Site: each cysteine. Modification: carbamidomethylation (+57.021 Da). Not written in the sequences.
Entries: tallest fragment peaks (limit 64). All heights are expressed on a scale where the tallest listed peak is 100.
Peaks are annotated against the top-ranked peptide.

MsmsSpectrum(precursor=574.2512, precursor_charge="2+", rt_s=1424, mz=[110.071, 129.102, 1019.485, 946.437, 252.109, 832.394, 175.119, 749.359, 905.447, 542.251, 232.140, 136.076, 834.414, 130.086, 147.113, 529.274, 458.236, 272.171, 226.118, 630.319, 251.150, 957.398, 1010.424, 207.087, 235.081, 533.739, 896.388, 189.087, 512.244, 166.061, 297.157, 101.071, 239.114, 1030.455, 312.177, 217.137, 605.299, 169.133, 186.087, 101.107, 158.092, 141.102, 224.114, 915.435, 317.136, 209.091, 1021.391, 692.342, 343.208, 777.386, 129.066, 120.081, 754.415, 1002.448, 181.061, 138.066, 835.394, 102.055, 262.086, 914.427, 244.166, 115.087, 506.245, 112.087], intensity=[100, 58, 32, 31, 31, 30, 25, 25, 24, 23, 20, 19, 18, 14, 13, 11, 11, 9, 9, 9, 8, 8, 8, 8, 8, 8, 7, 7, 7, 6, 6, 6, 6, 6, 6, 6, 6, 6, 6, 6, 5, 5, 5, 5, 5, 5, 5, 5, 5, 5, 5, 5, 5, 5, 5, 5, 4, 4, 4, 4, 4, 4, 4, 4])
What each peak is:
175.119	y1
232.140	y2
458.236	y4
605.299	y5
692.342	y6
749.359	y7
896.388	y8
1010.424	y9
252.109	b2
158.092	y1-NH3
832.394	y8-CH4SO
946.437	y9-CH4SO
235.081	b2-NH3
224.114	a2
542.251	precursor-CH4SO 2+
102.055	immonium E
110.071	immonium H
112.087	immonium R-NH3
120.081	immonium F
Proposed peptides: {"HNM[+15.9949]GSFPEGR": "confident"}
Modifications: oxidation on M3; Elemental formula: C47H70N16O16S; Calculated monoisotopic mass: 1146.4876 Da; Share of listed intensity explained: 47%; Backbone bonds with an ion: 8 of 9; Observed mass: 1146.488 Da; Order taken from the database: P7-E8
Apparently also in the isolation window: KNAGFTPQER [z=2] - y4 529.274, y5 630.319, y6 777.386, y7 834.414, y8 905.447, y9 1019.485

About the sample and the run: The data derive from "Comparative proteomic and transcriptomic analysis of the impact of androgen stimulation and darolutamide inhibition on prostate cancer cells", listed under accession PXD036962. Derived from Homo sapiens. Conditions of this sample: strain: VCaP; material: prostate cancer cell line. Protease used: trypsin. Instrument = Q Exactive Plus; fragmentation = HCD.